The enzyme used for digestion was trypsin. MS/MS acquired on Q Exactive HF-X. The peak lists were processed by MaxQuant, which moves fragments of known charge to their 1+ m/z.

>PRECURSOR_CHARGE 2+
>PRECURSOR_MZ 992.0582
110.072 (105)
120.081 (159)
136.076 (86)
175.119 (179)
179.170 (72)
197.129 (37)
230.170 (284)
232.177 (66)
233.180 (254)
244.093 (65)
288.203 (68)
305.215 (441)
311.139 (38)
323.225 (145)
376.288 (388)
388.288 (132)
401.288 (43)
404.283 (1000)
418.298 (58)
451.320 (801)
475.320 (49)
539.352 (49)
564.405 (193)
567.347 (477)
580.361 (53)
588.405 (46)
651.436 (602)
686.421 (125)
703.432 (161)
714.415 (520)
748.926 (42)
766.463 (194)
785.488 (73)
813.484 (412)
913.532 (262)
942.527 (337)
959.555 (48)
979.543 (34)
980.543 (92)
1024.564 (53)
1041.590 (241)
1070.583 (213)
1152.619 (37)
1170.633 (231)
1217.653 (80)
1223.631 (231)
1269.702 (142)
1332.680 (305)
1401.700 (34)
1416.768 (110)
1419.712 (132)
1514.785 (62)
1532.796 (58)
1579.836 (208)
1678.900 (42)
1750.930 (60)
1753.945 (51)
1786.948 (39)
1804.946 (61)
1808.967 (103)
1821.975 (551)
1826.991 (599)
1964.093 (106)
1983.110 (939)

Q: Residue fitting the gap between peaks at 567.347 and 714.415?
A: Spacing 147.068 -> phenylalanine (F), residue mass 147.068.

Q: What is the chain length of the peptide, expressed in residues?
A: The peptide has 11 residues.

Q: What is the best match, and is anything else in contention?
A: [+304.2071]-VYFVEQFDSLK[+304.2071] (confident, 99%)

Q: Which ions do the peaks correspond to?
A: b1 (404.283), precursor (1983.110), y1 (451.320), y3 (651.436), b3 (714.415), b2 (567.347), cleaved tag (305.215), b4 (813.484), a1 (376.288), b5 (942.527), b8 (1332.680), y5 (913.532), y6 (1041.590), y7 (1170.633), b6 (1070.583), y10 (1579.836), y4 (766.463), y2 (564.405), immonium F (120.081), y8 (1269.702), b9 (1419.712), a3 (686.421), y9 (1416.768), immonium Y (136.076), b7 (1217.653), a4 (785.488), b10-H2O (1514.785), b10 (1532.796), y6-NH3 (1024.564), a2 (539.352), int. YF (311.139), y7-H2O (1152.619), b9-H2O (1401.700)

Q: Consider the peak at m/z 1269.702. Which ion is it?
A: m/z: 1269.702 | Ion: y8 | Description: the last 8 residues (VEQFDSLK), charge 1+

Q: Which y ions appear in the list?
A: y1, y2, y3, y4, y5, y6, y7, y8, y9 and y10.